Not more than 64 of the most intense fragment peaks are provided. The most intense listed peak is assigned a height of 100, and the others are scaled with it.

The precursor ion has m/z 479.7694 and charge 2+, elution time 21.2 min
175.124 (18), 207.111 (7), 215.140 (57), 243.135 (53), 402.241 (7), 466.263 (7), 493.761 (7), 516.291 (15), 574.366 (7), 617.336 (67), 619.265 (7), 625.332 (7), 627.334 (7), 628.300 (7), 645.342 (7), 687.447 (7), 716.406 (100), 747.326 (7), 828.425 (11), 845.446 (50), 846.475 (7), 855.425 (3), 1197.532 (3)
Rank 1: IEVTNLNR
Est. probability: 99%
Calculated monoisotopic mass: 957.5243 Da
Matched intensity: 77%
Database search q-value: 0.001
Source protein: NEDD8-activating enzyme E1 catalytic subunit (LOC101506033, A0A1S2YP26)
Protein positions: 79-86
Protein's organism: Cicer arietinum
Order not shown by the fragments: L6-R8
Identified fragments:
402.24	y3
516.29	y4
617.34	y5
716.41	y6
845.45	y7
243.14	b2
828.43	y7-NH3
215.14	a2

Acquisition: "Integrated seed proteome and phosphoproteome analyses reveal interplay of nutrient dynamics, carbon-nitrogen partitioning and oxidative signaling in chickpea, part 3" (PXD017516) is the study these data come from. Derived from Cicer arietinum. Cleavage enzyme: trypsin. Recorded on TripleTOF 6600.